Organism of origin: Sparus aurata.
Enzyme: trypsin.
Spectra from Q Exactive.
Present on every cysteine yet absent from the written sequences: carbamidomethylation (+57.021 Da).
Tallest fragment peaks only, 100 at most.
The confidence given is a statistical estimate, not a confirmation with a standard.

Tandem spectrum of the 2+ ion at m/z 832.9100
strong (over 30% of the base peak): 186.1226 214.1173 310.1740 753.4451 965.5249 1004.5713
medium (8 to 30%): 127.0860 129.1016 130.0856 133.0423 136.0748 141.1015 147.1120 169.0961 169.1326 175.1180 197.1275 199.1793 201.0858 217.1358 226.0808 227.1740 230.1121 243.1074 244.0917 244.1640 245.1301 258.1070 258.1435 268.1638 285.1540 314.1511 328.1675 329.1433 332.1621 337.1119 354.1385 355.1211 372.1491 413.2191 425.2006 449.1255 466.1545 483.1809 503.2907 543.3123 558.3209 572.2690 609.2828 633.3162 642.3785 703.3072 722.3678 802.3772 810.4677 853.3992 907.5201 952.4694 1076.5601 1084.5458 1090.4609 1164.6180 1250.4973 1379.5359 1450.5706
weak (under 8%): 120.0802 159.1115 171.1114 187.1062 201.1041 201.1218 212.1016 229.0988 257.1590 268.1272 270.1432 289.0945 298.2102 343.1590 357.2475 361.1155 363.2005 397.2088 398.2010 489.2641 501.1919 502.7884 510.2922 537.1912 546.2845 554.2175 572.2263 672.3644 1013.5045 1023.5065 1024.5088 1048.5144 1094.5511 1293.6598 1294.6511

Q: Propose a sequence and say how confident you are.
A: ENQEAQPDPLGELPK
Conf.: 0.99

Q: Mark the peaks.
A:
y1-H2O	129.1016
y1-NH3	130.0856
y1	147.1120
b2-H2O	226.0808
b2	244.0917
y2	244.1640
internal-PLG	268.1638
internal-QEA	329.1433
b3-H2O	354.1385
b3-NH3	355.1211
y3	357.2475
b3	372.1491
internal-PLGE	397.2088
b4-H2O	483.1809
b4	501.1919
internal-PLGEL	510.2922
y5	543.3123
b5-H2O	554.2175
b5	572.2263
internal-PDPLGE	609.2828
y7	753.4451
y9	965.5249
y10-NH3	1076.5601
y11	1164.6180
y12	1293.6598
Probable co-eluting peptide: NVAECCQVMFDYK (2+, m/z 832.35): b2 214.1173, b3 285.1540, y2 310.1740, y3 425.2006, y4 572.2690, y5 703.3072, y6 802.3772, y8 1090.4609, y9 1250.4973, y10 1379.5359, y11 1450.5706